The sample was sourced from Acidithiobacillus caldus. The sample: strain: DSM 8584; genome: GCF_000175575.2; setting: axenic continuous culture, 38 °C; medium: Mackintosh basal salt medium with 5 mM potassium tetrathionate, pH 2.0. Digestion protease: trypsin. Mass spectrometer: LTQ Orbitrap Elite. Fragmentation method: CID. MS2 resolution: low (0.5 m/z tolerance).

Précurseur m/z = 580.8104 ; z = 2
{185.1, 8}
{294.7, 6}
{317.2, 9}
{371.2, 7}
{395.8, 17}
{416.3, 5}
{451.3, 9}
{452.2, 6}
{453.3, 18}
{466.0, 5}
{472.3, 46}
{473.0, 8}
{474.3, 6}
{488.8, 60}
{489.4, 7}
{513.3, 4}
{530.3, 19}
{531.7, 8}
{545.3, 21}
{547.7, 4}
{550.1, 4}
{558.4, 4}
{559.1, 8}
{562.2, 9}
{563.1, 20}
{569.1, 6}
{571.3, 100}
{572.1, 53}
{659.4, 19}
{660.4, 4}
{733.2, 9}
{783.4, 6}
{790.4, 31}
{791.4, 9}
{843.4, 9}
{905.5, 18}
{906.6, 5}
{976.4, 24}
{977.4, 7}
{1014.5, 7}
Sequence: ALADMENLRK
Confidence in the match: 99%
Modified residues: none
Precursor error: +3.7 ppm
Explained intensity: 46%
Bond coverage: 8 of 9
Protein match: Protein GrpE (grpE, A0A1E7YX74)
Residues: 47-56
Organism: Acidithiobacillus caldus
Residues the ladder does not order: L8-R9
Interpreted peaks:
| m/z | ion |
|---|---|
| 416.3 | y3+ |
| 530.3 | y4+ |
| 659.4 | y5+ |
| 790.4 | y6+ |
| 395.8 | y6++ |
| 905.5 | y7+ |
| 453.3 | y7++ |
| 976.4 | y8+ |
| 488.8 | y8++ |
| 545.3 | y9++ |
| 185.1 | b2+ |
| 371.2 | b4+ |
| 1014.5 | b9+ |
| 513.3 | y4-NH3+ |
| 474.3 | a5+ |
| 660.4 | y5+ isotope |
| 791.4 | y6+ isotope |
| 906.6 | y7+ isotope |
| 977.4 | y8+ isotope |